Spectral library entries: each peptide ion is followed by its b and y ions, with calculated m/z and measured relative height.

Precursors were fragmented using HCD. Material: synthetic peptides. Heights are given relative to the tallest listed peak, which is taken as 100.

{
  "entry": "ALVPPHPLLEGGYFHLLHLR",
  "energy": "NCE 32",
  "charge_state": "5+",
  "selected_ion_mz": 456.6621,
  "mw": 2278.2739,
  "peaks": [[175.119,28,"y1"],[185.128,100,"b2"],[213.135,2,"y3 2+"],[269.677,2,"y4 2+"],[284.197,9,"b3"],[288.203,20,"y2"],[312.524,2,"y7 3+"],[385.886,4,"y9 3+"],[394.748,52,"y6 2+"],[404.893,5,"y10 3+"],[425.262,50,"y3"],[468.282,31,"y7 2+"],[538.346,75,"y4"],[549.814,10,"y8 2+"],[555.647,6,"y14 3+"],[578.325,14,"y9 2+"],[601.334,11,"y15 3+"],[606.835,82,"y10 2+"],[633.684,2,"y16 3+"],[651.430,77,"y5"],[666.035,22,"y17 3+"],[671.357,54,"y11 2+"],[672.869,2,"b13 2+"],[702.395,2,"b19 3+"],[727.899,46,"y12 2+"],[784.441,17,"y13 2+"],[788.489,50,"y6"],[832.967,46,"y14 2+"],[901.497,2,"y15 2+"],[935.557,23,"y7"],[1098.621,2,"y8"],[1155.642,4,"y9"],[1212.664,16,"y10"],[1341.706,7,"y11"],[1454.790,2,"y12"]]
}

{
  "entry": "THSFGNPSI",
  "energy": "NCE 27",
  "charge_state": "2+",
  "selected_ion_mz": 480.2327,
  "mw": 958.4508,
  "peaks": [[132.102,10,"y1"],[219.134,4,"y2"],[239.114,15,"b2"],[316.187,25,"y3"],[322.643,5,"b6 2+"],[326.146,5,"b3"],[371.169,9,"b7 2+"],[414.685,4,"b8 2+"],[473.214,2,"b4"],[530.236,5,"b5"],[644.279,100,"b6"],[828.363,8,"b8"]]
}

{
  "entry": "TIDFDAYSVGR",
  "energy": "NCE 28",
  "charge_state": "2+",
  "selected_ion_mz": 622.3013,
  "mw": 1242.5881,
  "peaks": [[215.139,26,"b2"],[232.140,4,"y2"],[330.166,20,"b3"],[331.209,2,"y3"],[418.241,10,"y4"],[477.234,1,"b4"],[581.304,13,"y5"],[592.261,2,"b5"],[652.341,19,"y6"],[767.368,24,"y7"],[914.437,22,"y8"],[1012.462,1,"b9"],[1029.464,100,"y9"]]
}

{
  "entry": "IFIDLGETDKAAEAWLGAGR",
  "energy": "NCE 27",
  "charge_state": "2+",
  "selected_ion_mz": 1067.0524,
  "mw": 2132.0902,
  "peaks": [[261.160,33,"b2"],[489.271,33,"b4"],[730.399,33,"y7"],[822.921,100,"y16 2+"],[880.434,33,"y17 2+"],[930.479,33,"y9"],[936.976,33,"y18 2+"],[1001.516,33,"y10"],[1345.686,33,"y13"],[1531.750,33,"y15"]]
}

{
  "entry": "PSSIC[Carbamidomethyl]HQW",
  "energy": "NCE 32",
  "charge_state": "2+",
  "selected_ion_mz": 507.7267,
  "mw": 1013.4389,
  "peaks": [[185.092,55,"b2"],[205.097,16,"y1"],[272.124,14,"b3"],[333.156,16,"y2"],[405.682,19,"b7 2+"],[470.215,40,"y3"],[545.239,7,"b5"],[630.245,42,"y4"],[682.298,31,"b6"],[743.329,15,"y5"],[830.361,49,"y6"],[917.393,100,"y7"]]
}

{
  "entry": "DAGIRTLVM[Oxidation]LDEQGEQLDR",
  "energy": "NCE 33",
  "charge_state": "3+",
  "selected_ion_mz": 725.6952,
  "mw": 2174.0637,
  "peaks": [[175.119,40,"y1"],[187.071,19,"b2"],[244.093,11,"b3"],[290.146,16,"y2"],[357.177,5,"b4"],[403.230,22,"y3"],[413.743,9,"b8 2+"],[487.260,20,"b9 2+"],[513.278,8,"b5"],[531.289,25,"y4"],[614.326,5,"b6"],[660.331,17,"y5"],[717.353,100,"y6"],[727.410,32,"b7"],[826.478,86,"b8"],[845.411,42,"y7"],[973.514,44,"b9"],[974.454,52,"y8"],[995.007,5,"y17 2+"],[1086.598,5,"b10"],[1089.481,40,"y9"],[1201.625,15,"b11"],[1202.565,18,"y10"],[1330.667,9,"b12"]]
}

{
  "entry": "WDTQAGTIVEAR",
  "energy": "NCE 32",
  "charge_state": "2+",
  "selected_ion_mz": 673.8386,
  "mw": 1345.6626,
  "peaks": [[175.119,8,"y1"],[246.156,23,"y2"],[302.114,26,"b2"],[375.199,10,"y3"],[403.161,13,"b3"],[474.267,16,"y4"],[523.285,1,"y10 2+"],[531.220,2,"b4"],[587.351,17,"y5"],[602.257,3,"b5"],[688.399,14,"y6"],[745.420,93,"y7"],[816.457,100,"y8"],[944.516,33,"y9"],[1045.564,41,"y10"],[1160.591,29,"y11"]]
}

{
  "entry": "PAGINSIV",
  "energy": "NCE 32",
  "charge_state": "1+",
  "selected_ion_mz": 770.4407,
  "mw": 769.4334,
  "peaks": [[118.086,2,"y1"],[169.097,20,"b2"],[226.119,29,"b3"],[231.170,6,"y2"],[339.203,31,"b4"],[453.246,48,"b5"],[540.278,100,"b6"],[653.362,39,"b7"]]
}

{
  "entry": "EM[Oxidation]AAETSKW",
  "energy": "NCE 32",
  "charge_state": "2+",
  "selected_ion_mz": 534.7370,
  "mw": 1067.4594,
  "peaks": [[205.097,36,"y1"],[277.085,33,"b2"],[333.192,50,"y2"],[348.122,14,"b3"],[419.159,5,"b4"],[420.224,29,"y3"],[470.216,3,"y8 2+"],[521.272,60,"y4"],[548.202,2,"b5"],[650.314,60,"y5"],[721.352,55,"y6"],[792.389,100,"y7"],[939.424,3,"y8"]]
}

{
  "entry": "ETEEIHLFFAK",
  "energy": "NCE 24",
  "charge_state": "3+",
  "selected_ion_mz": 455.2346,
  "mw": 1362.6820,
  "peaks": [[147.113,38,"y1"],[218.150,15,"y2"],[231.098,20,"b2"],[365.218,18,"y3"],[381.719,83,"y6 2+"],[438.261,100,"y7 2+"],[502.782,98,"y8 2+"],[512.287,23,"y4"],[567.303,93,"y9 2+"],[617.827,28,"y10 2+"],[625.371,50,"y5"],[762.430,35,"y6"],[875.514,10,"y7"]]
}

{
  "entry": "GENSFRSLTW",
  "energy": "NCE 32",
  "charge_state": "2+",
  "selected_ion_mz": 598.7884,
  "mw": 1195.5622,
  "peaks": [[187.071,39,"b2"],[205.097,100,"y1"],[301.114,7,"b3"],[306.145,85,"y2"],[388.146,6,"b4"],[496.743,5,"b9 2+"],[662.362,26,"y5"],[691.316,18,"b6"],[778.348,23,"b7"],[809.430,48,"y6"],[891.432,62,"b8"],[896.462,52,"y7"],[992.480,80,"b9"],[1010.505,69,"y8"]]
}

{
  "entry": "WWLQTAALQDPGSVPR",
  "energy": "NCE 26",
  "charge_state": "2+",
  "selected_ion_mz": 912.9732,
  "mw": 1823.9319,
  "peaks": [[272.172,35,"y2"],[371.240,6,"y3"],[373.166,57,"b2"],[428.220,6,"y8 2+"],[458.272,2,"y4"],[486.250,20,"b3"],[612.346,100,"y6"],[614.309,11,"b4"],[670.352,4,"y13 2+"],[715.356,6,"b5"],[726.894,8,"y14 2+"],[727.373,33,"y7"],[786.393,11,"b6"],[819.934,2,"y15 2+"],[855.432,39,"y8"],[857.430,10,"b7"],[968.516,40,"y9"],[970.515,7,"b8"],[1039.553,54,"y10"],[1098.573,9,"b9"],[1110.590,33,"y11"],[1211.638,46,"y12"],[1213.600,10,"b10"],[1339.696,25,"y13"],[1452.781,24,"y14"]]
}